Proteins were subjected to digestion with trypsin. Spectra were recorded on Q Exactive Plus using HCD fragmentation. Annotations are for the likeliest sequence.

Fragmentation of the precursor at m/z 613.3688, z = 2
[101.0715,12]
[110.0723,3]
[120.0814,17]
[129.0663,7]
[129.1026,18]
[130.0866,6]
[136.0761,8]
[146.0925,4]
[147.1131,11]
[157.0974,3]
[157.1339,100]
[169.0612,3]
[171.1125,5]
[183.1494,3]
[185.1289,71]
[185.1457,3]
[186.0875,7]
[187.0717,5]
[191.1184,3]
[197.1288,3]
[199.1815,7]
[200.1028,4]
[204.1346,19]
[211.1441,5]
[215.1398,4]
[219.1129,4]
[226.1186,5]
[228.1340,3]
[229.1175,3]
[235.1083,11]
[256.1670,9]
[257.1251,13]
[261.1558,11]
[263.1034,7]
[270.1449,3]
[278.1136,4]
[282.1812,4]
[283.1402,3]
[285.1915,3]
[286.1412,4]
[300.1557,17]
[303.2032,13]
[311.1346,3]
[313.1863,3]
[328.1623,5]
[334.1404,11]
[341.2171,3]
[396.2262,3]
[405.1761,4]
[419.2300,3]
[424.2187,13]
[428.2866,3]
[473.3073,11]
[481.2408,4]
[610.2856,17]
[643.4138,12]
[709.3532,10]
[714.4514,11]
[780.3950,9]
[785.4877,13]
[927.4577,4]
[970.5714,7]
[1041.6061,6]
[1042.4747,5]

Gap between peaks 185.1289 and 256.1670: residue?
Taking the difference yields 71.0381, in agreement with alanine (A), residue mass 71.0371.

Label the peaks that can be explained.
147.1131 → y1
204.1346 → y2
303.2032 → y3
473.3073 → y5
643.4138 → y7
714.4514 → y8
785.4877 → y9
970.5714 → y11
1041.6061 → y12
185.1289 → b2
256.1670 → b3
313.1863 → b4
129.1026 → y1-H2O
130.0866 → y1-NH3
285.1915 → y3-H2O
424.2187 → b5-NH3
157.1339 → a2
129.0663 → int(AG)
157.0974 → int(VG)
171.1125 → int(GL)
186.0875 → int(GQ)
200.1028 → int(QA)
228.1340 → int(GLG)
257.1251 → int(AGQ)
328.1623 → int(AGQA)
341.2171 → int(GLGL)
101.0715 → imm Q

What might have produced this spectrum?
ALAGQAAGLGLVGK (confident)
Probable co-eluting peptide: ALDFAVGEYNK (2+), giving y2 261.1558, b3 300.1557, y5 610.2856, y6 709.3532, y7 780.3950, y8 927.4577, y9 1042.4747